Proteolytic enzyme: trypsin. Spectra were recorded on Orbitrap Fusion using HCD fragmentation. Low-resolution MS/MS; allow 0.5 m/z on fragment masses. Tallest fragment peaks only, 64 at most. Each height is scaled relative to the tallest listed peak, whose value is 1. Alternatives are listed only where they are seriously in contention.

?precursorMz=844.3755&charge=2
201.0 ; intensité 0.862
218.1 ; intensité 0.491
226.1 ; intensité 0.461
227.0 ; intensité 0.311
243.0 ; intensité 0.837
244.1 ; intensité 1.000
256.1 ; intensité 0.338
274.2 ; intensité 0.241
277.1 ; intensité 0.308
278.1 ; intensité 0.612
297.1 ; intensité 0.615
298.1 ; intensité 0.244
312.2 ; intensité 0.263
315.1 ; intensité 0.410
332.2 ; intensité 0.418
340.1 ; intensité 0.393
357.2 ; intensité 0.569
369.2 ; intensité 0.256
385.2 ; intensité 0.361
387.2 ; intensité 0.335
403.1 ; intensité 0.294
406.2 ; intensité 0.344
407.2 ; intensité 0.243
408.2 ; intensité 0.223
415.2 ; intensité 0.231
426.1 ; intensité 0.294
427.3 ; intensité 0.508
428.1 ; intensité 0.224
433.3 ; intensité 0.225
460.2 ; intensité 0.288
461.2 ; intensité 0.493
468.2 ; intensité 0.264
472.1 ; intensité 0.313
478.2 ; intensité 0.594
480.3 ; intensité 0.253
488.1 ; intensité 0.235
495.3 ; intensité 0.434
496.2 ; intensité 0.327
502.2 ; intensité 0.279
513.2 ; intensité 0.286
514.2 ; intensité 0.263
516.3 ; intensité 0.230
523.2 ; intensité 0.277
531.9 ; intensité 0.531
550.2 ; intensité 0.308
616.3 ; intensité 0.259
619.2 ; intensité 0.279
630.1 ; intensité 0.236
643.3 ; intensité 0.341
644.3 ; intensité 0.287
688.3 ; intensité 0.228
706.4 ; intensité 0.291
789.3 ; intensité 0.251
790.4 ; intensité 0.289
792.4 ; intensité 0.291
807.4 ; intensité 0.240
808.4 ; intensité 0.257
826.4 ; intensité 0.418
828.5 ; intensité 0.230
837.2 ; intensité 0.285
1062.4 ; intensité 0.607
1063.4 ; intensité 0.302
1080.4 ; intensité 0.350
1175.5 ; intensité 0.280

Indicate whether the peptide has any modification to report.
No modification to report.

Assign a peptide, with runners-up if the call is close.
QDISSFEGSEIYNQA (prob. 98%)

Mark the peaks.
y2+ 218.1
b2-H2O+ 226.1
b2+ 244.1
y3+ 332.2
b3-NH3+ 340.1
b3+ 357.2
b4-H2O+ 426.1
y4+ 495.3
b5-H2O+ 513.2
b7-H2O+ 789.3
b7-NH3+ 790.4
b7+ 807.4
b10-H2O+ 1062.4
b10-H2O+ 13C 1063.4
b10+ 1080.4
b11-H2O+ 1175.5

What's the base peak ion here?
That's b2+ at m/z 244.1, in other words the first 2 residues (QD), charge 1+.

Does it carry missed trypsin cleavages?
Zero.

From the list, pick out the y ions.
y2, y3 and y4.